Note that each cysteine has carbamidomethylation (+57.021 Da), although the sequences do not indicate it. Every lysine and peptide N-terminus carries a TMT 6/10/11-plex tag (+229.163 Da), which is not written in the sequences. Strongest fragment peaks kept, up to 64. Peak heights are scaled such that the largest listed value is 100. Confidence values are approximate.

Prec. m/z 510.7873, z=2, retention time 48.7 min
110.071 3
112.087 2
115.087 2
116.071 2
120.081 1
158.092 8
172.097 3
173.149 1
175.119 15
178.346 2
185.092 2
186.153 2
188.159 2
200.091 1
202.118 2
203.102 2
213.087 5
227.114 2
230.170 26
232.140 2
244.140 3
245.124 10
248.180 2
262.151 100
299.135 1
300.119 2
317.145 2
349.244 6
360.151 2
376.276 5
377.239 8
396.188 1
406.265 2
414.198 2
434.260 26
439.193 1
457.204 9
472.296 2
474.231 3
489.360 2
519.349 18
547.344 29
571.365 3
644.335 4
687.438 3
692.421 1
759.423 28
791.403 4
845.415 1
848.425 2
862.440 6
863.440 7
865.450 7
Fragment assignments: 175.119 -> y1 +R, 262.151 -> y2 +S, 474.231 -> y4 +PD, 644.335 -> y6 +GL, 377.239 -> b1 +F, 434.260 -> b2 +G, 547.344 -> b3 +L, 759.423 -> b5 +PD, 158.092 -> y1-NH3, 244.140 -> y2-H2O, 245.124 -> y2-NH3, 360.151 -> y3-NH3, 457.204 -> y4-NH3, 349.244 -> a1, 406.265 -> a2, 519.349 -> a3, 185.092 -> int. PD-CO, 213.087 -> int. PD, 300.119 -> int. PDS, 112.087 -> immonium R-NH3, 120.081 -> immonium F, 230.170 -> whole tag
Plausible peptides:
* FGLPDSR	0.99
Mods: only the fixed ones | Chemical formula: C43[13C]4H74N11[15N]O13 | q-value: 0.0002

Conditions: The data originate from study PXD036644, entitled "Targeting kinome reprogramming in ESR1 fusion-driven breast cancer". The study covers Homo sapiens and Mus musculus. The proteins had been digested by trypsin. Acquisition: HCD on LTQ Orbitrap.